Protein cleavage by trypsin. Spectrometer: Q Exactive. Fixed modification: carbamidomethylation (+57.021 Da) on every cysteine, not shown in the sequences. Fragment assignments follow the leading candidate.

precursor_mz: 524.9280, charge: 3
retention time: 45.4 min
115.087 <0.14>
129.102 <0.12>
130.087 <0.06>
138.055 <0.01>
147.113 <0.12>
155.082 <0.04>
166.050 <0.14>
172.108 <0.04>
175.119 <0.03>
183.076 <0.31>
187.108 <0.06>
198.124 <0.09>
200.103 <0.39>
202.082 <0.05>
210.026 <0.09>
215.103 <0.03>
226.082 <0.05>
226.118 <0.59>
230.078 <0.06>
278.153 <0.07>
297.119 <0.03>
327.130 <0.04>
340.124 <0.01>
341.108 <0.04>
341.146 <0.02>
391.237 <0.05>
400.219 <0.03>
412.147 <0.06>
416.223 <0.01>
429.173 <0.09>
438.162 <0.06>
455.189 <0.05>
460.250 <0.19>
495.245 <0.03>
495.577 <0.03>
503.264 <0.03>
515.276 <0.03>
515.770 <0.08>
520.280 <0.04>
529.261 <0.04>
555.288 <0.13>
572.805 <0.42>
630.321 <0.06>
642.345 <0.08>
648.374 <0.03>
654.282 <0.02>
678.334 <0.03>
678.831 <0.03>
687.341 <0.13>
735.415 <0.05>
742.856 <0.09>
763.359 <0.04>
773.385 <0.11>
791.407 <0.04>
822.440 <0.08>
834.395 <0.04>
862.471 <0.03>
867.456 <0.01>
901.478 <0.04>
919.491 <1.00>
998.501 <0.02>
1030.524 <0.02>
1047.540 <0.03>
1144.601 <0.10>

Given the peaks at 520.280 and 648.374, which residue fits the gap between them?
Taking the difference yields 128.094, in agreement with lysine (K), residue mass 128.095.

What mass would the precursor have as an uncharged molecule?
1571.762 Da. Working: subtract the proton mass 1.00728 from the m/z, then multiply by 3.

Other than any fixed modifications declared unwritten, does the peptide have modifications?
No reportable modification.

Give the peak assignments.
y(1)+ +K (147.113), y(2)+ +M (278.153), y(3)+ +L (391.237), y(4)+ +E (520.280), y(5)+ +K (648.374), y(7)+ +SS (822.440), y(8)+ +P (919.491), y(8)++ (460.250), y(10)+ +PQ (1144.601), y(10)++ (572.805), y(11)++ +D (630.321), y(12)++ +N (687.341), b(2)+ +AQ (200.103), b(4)+ +ND (429.173), b(6)+ +PQ (654.282), y(1)-H2O+ (129.102), y(1)-NH3+ (130.087), y(8)-H2O+ (901.478), y(9)-NH3+ (1030.524), y(9)-H2O++ (515.276), y(9)-NH3++ (515.770), y(12)-H2O++ (678.334), y(12)-NH3++ (678.831), y(13)-NH3++ (742.856), b(2)-NH3+ (183.076), b(3)-NH3+ (297.119), b(4)-NH3+ (412.147), a(2)+ (172.108), int(PQ-CO) (198.124), int(ND-CO) (202.082), int(PQ) (226.118), int(ND) (230.078), int(NDP) (327.130), int(DPQ) (341.146), int(PSSK) (400.219), int(QNDP) (455.189), int(PSSKE) (529.261), int(PSSKEL) (642.345)

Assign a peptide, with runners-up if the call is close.
1. AQNDPQPSSKELMK [confident, 99%]

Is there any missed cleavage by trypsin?
Cleavage was missed after K10, for a total of 1.